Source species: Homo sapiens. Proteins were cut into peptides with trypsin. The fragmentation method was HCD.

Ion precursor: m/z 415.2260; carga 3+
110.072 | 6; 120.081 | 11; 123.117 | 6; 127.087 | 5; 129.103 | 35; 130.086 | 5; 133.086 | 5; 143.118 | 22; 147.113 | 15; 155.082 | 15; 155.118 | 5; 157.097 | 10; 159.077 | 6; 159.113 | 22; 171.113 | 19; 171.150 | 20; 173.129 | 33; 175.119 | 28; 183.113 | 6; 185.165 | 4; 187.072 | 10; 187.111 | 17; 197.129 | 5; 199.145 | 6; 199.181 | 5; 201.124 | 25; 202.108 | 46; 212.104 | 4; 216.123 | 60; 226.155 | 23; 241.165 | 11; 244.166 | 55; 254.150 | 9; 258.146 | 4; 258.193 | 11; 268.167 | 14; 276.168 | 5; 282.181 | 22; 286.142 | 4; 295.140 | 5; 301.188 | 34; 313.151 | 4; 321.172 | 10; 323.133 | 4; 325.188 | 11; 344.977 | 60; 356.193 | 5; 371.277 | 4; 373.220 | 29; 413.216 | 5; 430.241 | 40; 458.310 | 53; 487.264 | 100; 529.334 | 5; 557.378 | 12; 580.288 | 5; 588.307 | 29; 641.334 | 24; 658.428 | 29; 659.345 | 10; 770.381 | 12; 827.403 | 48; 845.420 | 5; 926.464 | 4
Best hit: LSVVGEATGGPTR [almost certain]
PTMs: none; Share of listed intensity explained: 41%; Cleavages seen: 9 of 12; Protein's organism: Homo sapiens; Order not fixed by the main ion series: L1-S2, G5-E6
Peak labels: a2 173.129, y1 175.119, b2-H2O 183.113, y3^2 187.111, b2 201.124, internal GGP 212.104, y2 276.168, b3-H2O 282.181, y6-NH3^2 286.142, internal TGGP 313.151, y7-H2O^2 321.172, y3-NH3 356.193, y3 373.220, y4-NH3 413.216, y4 430.241, y5 487.264, y6 588.307, y7-H2O 641.334, y7 659.345, y8-H2O 770.381, y9-H2O 827.403, y9 845.420, y10-H2O 926.464